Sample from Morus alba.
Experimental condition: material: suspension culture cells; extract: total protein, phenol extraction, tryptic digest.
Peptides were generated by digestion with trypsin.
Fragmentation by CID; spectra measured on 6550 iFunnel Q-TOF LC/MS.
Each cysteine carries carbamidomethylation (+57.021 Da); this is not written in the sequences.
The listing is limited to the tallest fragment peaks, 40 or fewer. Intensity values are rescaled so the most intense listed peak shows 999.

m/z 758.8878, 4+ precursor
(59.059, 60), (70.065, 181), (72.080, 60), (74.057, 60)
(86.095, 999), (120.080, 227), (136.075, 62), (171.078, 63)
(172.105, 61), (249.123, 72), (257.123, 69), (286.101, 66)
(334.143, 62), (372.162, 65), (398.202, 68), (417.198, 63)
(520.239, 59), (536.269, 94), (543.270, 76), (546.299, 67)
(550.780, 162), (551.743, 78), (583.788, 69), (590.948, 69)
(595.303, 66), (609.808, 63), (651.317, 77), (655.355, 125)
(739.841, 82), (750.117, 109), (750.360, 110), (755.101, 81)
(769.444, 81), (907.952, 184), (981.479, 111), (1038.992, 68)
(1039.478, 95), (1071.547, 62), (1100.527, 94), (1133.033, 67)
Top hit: FHSIGIISTDFGEINTSLPVNEDQKDR (high, 90%)
Modified residues: none
Chemical formula: C132H206N36O46
Theoretical neutral mass: 3031.4887 Da
Error: +11.0 ppm
Bonds covered: 8 of 26
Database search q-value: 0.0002
Protein match: Rho GDP-dissociation inhibitor 1 (L484_005939, W9QSX4)
Observed mass: 3031.522 Da
Order not shown by the fragments: F1-S3, I4-I6, S8-T9, G12-L18, P19-D23, Q24-R27
Annotation: 70.065 [Imm-P], 72.080 [Imm-V], 86.095 [Imm-L/I], 120.080 [Imm-F], 372.162 [b3], 417.198 [int. ISTD], 536.269 [b10^2], 546.299 [y4], 609.808 [b11^2], 655.355 [b6], 907.952 [y16^2], 981.479 [y17^2], 1038.992 [y18^2], 1071.547 [b10], 1100.527 [y9], 1133.033 [y20^2]